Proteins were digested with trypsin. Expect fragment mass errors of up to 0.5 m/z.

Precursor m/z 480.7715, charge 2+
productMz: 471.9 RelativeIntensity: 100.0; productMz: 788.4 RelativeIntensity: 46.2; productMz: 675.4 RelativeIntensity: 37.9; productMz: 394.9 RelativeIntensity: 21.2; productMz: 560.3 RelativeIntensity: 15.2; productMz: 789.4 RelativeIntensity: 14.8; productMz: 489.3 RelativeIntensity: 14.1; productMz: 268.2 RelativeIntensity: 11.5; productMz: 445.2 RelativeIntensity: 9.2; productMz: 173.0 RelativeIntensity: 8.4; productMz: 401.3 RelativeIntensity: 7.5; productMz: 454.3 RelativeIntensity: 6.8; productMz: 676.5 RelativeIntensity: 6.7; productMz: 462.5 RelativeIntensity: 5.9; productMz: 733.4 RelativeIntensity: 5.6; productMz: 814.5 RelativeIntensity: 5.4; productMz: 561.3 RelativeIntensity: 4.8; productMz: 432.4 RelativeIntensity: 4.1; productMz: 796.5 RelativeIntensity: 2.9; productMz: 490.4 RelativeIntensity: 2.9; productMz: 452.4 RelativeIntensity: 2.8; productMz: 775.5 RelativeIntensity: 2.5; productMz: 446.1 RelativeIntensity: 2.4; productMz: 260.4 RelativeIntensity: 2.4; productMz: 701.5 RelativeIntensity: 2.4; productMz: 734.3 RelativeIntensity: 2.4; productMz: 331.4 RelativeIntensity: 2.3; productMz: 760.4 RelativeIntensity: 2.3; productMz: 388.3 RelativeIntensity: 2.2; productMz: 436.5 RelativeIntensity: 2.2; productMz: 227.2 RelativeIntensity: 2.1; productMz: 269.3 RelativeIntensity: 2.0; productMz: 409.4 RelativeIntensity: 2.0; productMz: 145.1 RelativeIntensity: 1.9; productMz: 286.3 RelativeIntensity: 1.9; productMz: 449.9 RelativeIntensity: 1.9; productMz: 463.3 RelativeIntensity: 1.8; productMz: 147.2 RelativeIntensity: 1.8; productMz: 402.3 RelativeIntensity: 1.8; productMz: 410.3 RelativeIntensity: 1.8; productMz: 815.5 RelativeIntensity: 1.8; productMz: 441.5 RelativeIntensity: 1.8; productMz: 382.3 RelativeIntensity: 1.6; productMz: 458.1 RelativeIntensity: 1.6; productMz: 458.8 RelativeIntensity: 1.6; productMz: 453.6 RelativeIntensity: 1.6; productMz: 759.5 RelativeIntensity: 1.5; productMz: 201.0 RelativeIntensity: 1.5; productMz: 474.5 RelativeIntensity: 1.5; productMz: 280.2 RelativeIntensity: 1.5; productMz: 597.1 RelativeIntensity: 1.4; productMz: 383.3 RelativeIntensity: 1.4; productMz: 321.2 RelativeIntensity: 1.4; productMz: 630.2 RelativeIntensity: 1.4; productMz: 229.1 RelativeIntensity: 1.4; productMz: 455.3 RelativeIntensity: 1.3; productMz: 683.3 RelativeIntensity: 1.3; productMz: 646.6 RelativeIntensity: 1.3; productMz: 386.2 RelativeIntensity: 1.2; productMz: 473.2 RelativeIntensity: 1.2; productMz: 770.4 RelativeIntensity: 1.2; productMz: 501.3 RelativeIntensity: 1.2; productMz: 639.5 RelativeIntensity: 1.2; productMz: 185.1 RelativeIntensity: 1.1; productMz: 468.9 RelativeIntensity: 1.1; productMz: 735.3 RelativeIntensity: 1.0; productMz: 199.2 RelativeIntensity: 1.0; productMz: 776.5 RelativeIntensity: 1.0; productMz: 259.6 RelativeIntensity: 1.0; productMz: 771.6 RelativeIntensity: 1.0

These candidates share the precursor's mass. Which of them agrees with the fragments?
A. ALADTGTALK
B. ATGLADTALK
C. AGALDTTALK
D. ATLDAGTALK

D, which is ATLDAGTALK.

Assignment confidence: very high
What each peak is:
parent-H2O++	471.9
y(8)+	788.4
y(7)+	675.4
y(8)++	394.9
y(6)+	560.3
y(8)+ iso1	789.4
y(5)+	489.3
b(3)-H2O+	268.2
y(9)++	445.2
b(2)+	173.0
b(4)+	401.3
b(5)-H2O+	454.3
y(7)+ iso1	676.5
b(9)+	814.5
y(6)+ iso1	561.3
y(4)+	432.4
b(9)-H2O+	796.5
y(5)+ iso1	490.4
y(2)+	260.4
b(8)+	701.5
y(3)+	331.4
b(4)+ iso1	402.3
b(9)+ iso1	815.5
b(5)-H2O+ iso1	455.3